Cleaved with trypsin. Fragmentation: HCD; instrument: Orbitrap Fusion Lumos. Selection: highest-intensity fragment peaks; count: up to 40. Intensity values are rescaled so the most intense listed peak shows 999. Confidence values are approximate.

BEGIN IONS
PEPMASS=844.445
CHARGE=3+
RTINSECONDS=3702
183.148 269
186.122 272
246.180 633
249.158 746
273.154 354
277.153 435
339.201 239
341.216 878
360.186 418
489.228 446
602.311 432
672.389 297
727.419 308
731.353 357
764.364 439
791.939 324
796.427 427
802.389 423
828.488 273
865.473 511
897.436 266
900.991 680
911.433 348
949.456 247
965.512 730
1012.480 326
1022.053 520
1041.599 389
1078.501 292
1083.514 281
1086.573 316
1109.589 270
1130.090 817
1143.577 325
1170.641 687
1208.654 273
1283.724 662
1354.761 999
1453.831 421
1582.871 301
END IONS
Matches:
  SGKSELEAFEVALENVRPTVEVK, 99%
PTMs: none
Formula: C111H183N29O38
Monoisotopic mass: 2530.3279 Da
Matched intensity: 73%
Backbone bonds with an ion: 16 of 22
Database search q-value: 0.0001
Residues whose order the peaks leave open: S1-G2, N15-V16, P18-E21, V22-K23
Peak labels:
int(GK): 186.12
y2: 246.18
b3: 273.15
b4: 360.19
b5: 489.23
b6: 602.31
y6: 672.39
y13++: 727.42
b7: 731.35
y14++: 791.94
y21+++: 796.43
b8: 802.39
y7: 828.49
y15++: 865.47
y16++: 900.99
b9: 949.46
y17++: 965.51
y18++: 1022.05
y9: 1041.60
b10: 1078.50
y19++: 1086.57
y20++: 1130.09
b21++: 1143.58
y10: 1170.64
y11: 1283.72
y12: 1354.76
y13: 1453.83
y14: 1582.87